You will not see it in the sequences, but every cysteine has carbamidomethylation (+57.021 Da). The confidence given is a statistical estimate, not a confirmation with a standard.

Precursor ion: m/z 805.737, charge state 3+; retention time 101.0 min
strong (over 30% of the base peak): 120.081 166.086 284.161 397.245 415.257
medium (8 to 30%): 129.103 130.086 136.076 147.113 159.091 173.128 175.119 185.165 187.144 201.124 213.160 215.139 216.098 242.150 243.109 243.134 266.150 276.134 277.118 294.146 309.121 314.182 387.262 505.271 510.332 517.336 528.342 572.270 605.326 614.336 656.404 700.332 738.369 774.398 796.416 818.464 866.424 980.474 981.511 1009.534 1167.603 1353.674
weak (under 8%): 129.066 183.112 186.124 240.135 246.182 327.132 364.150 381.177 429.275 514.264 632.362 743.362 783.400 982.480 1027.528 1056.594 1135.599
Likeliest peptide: QPVFDAEKFWGEYSVDGLTVK
Confidence: high, 90%
Next best: n/a
Share of listed intensity explained: 27%
Protein match: Ribosomal RNA small subunit methyltransferase C (rsmC, P39406)
Protein positions: 150-170
Organism: Escherichia coli
Order taken from the database: Q1-F9, G11-Y13, S14-V15, G17-T19
Annotation:
- 120.081: imm. F
- 129.103: y(1)-H2O
- 130.086: y(1)-NH3
- 136.076: imm. Y
- 147.113: y(1)
- 159.091: imm. W
- 246.182: y(2)
- 517.336: y(5)
- 632.362: y(6)
- 818.464: y(8)
- 1167.603: y(11)
- 1353.674: y(12)
Further peaks fit a co-eluting peptide: VTTIIQGGTSSVTALTGSTEESQF (3+), giving y(1) 166.086, b(2) 201.124, y(2) 294.146, y(3) 381.177, b(4) 415.257, b(5) 528.342, b(6) 656.404

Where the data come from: The biological material was derived from Escherichia coli. Recorded for this sample: strain: K-12; material: cell pellet; medium: M9 minimal medium with glucose. Enzyme used for proteolysis: trypsin. Fragmentation by HCD; spectra measured on Q Exactive Plus.